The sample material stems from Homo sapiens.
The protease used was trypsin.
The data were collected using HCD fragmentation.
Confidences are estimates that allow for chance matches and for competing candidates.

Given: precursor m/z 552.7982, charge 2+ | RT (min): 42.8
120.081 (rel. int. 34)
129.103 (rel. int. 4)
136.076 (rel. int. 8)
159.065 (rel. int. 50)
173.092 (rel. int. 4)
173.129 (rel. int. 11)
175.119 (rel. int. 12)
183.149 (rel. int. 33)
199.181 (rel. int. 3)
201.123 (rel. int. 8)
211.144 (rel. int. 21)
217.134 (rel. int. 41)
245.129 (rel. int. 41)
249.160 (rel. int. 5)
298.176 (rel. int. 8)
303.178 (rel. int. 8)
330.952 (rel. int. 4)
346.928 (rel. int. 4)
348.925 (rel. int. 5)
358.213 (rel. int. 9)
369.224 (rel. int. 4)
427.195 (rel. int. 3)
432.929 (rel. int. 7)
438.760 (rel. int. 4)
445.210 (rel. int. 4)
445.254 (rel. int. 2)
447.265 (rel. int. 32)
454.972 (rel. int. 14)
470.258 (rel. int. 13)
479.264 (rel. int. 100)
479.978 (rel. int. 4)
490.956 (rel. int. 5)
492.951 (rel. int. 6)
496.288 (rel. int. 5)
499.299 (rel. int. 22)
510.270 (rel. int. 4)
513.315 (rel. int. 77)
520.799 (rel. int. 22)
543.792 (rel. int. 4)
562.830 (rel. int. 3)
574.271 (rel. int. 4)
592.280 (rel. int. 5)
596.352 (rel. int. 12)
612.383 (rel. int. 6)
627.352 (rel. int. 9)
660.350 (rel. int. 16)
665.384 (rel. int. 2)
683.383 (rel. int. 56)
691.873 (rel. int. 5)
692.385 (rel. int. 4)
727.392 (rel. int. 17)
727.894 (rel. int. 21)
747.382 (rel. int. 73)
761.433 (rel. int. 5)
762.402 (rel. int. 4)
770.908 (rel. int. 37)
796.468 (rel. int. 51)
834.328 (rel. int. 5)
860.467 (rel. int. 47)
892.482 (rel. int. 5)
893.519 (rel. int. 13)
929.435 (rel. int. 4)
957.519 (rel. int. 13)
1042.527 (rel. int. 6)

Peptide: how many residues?
Residues: 10.

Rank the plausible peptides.
FPLSM(ox)PLGAR
Reliability: secure

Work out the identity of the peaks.
y1	175.119
y3	303.178
y5	513.315
y6	660.350
y7	747.382
y8	860.467
y9	957.519
y9 2+	479.264
b2	245.129
b3	358.213
b5	592.280
y5-NH3	496.288
y6-CH4SO	596.352
y7-CH4SO	683.383
y8-CH4SO	796.468
y9-CH4SO	893.519
y9-CH4SO 2+	447.265
y9-H2O 2+	470.258
b5-H2O	574.271
a2	217.134
prec-CH4SO 2+	520.799
prec-H2O 2+	543.792
internal LS-CO	173.129
internal PL-CO	183.149
internal LS	201.123
internal PL	211.144
internal PLS	298.176
internal PLSM(ox)	445.210
immonium F	120.081

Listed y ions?
y1, y3, y5, y6, y7, y8 and y9.

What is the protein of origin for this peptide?
Aurora kinase C (AURKC, Q9UQB9), residues 258 to 267.